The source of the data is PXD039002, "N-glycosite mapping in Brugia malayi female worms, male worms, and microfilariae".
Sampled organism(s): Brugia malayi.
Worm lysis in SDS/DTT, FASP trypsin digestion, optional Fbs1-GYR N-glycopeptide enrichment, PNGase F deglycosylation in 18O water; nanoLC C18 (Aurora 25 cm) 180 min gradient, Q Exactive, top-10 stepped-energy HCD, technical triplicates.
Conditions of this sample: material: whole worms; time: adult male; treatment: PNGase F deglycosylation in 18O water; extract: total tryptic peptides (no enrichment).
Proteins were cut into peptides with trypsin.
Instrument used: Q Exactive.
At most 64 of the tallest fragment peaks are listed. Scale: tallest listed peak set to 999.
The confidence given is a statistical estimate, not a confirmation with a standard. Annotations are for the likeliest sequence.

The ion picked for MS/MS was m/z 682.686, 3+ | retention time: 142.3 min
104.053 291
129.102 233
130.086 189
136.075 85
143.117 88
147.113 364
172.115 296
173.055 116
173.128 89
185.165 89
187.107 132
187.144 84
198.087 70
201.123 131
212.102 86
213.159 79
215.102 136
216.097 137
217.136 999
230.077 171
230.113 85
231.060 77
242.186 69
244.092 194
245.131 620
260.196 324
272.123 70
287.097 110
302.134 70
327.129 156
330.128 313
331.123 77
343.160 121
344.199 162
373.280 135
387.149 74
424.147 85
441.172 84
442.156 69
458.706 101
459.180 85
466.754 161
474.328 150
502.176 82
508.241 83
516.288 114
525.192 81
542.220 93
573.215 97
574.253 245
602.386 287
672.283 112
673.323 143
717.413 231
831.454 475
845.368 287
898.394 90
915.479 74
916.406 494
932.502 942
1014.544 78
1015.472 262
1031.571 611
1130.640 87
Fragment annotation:
104.053 → M immonium
129.102 → y1-H2O
130.086 → y1-NH3
147.113 → y1
173.055 → int GD
173.128 → int VT-CO
185.165 → int LV-CO
187.107 → int VD-CO
187.144 → y3^2+
198.087 → int TN-H2O
201.123 → int VT
212.102 → int GAT-H2O
213.159 → int LV
215.102 → int VD
216.097 → int TN
217.136 → a2
230.077 → int ND
230.113 → int GAT
231.060 → int DD
242.186 → y2-H2O
244.092 → int GDA
245.131 → b2
260.196 → y2
272.123 → int DVG
287.097 → int NDG
330.128 → int VDD
331.123 → int TND
343.160 → int VGDA
344.199 → b3
373.280 → y3
387.149 → int DDVG
466.754 → y9^2+
474.328 → y4
516.288 → y10^2+
574.253 → b5
602.386 → y6
673.323 → b6
717.413 → y7
831.454 → y8
845.368 → b8
898.394 → b9-H2O
915.479 → y9-NH3
916.406 → b9
932.502 → y9
1014.544 → y10-NH3
1015.472 → b10
1031.571 → y10
1130.640 → y11
Sequence: MLVDDVGDAVVTNDGATILK [confident]
Chemical formula: C87H148N22O32S | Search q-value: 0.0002 | Precursor neutral mass: 2045.036 Da | Order not shown by the fragments: M1-L2, G7-D8, G15-A16